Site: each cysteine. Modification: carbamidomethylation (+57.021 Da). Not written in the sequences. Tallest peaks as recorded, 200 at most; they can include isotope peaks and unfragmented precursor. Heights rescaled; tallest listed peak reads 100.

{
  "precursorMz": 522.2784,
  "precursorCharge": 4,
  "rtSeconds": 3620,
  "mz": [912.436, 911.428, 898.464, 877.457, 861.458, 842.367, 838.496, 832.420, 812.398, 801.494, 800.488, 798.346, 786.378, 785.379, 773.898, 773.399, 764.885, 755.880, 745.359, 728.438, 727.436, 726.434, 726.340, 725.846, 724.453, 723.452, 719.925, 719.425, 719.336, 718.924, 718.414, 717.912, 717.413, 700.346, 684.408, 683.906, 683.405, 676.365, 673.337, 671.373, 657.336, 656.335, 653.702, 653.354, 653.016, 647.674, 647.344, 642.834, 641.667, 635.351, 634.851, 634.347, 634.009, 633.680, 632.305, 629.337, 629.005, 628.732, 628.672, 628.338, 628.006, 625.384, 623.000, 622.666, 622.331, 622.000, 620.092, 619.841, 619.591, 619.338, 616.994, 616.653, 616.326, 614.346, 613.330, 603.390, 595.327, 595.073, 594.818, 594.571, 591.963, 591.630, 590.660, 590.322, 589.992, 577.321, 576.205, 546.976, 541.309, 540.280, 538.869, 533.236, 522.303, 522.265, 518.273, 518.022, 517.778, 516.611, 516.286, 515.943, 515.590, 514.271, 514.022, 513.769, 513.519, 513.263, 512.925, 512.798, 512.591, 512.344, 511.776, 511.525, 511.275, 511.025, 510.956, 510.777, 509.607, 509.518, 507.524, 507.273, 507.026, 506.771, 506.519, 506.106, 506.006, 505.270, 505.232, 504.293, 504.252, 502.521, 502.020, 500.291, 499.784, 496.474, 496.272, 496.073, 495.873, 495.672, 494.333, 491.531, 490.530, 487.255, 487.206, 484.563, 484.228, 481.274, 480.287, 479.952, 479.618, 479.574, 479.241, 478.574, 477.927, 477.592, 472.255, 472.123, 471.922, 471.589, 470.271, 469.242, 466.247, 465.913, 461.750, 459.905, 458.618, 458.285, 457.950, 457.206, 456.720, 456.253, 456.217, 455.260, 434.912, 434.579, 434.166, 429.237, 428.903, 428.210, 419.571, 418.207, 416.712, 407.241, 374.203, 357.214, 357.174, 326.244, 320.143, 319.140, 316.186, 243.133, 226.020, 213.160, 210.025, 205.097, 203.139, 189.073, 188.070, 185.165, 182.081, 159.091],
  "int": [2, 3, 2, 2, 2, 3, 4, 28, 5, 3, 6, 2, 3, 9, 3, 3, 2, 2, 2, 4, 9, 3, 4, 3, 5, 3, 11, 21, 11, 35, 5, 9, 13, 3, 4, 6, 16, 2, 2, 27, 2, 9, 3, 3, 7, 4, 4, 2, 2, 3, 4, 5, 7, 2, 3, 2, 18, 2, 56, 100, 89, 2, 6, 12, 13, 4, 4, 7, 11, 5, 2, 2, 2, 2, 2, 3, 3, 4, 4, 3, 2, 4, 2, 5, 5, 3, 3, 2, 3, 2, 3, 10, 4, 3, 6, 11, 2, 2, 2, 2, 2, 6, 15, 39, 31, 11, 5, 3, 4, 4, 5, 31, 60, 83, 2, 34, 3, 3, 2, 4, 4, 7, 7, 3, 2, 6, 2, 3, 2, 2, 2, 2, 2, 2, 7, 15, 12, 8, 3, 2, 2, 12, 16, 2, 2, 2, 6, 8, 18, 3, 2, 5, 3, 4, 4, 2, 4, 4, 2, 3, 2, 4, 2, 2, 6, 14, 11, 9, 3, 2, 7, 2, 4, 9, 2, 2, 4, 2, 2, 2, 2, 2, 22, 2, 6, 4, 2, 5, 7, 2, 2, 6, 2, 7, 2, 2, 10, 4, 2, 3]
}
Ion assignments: 205.097 is y1, 319.140 is y2, 594.818 is y9^2+, 434.579 is y10^3+, 477.592 is y11^3+, 773.399 is y12^2+, 470.271 is b4, 541.309 is b5, 656.335 is b6, 785.379 is b7, 898.464 is b8, 546.976 is b14^3+, 589.992 is b15^3+, 628.006 is b16^3+, 764.885 is y12-NH3^2+, 505.270 is b9-NH3^2+, 628.338 is a6, 517.778 is precursor-H2O^4+, 518.022 is precursor-NH3^4+, 159.091 is W immonium, 320.143 is y2 M+1, 434.912 is y10^3+ M+1, 477.927 is y11^3+ M+1, 518.273 is precursor-NH3^4+ M+1, 590.322 is b15^3+ M+1, 590.660 is b15^3+ M+2, 657.336 is b6 M+1, 773.898 is y12^2+ M+1, 786.378 is b7 M+1
Ranking: {"AREIADEIKNKLKEENW": "highly likely"}
PTMs: none | Elemental formula: C91H148N26O30 | Precursor error: -0.5 ppm | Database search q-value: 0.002 | Protein match: Inner arm dynein light chain (TCTEX2B, Q6IET4) | Protein positions: 48-64 | Measured neutral mass: 2085.084 Da | Stretches of unproven order: A1-I4, K9-E14

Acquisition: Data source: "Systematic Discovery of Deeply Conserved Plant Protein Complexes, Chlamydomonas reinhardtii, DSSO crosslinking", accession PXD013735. The sample was prepared from Chlamydomonas reinhardtii. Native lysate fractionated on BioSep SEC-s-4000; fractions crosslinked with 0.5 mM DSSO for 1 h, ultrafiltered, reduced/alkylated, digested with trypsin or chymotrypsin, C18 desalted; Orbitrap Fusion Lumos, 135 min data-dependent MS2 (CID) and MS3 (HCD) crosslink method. Experimental condition: run type: fraction series; strain: UTEX 90; material: whole-cell native extract; treatment: DSSO crosslinking (0.5 mM, 1 hour); extract: size exclusion chromatography fraction of native extract; fraction: SEC fraction 14. Proteins were proteolysed with chymotrypsin. Instrument used: Orbitrap Fusion Lumos. Fragmentation used: CID.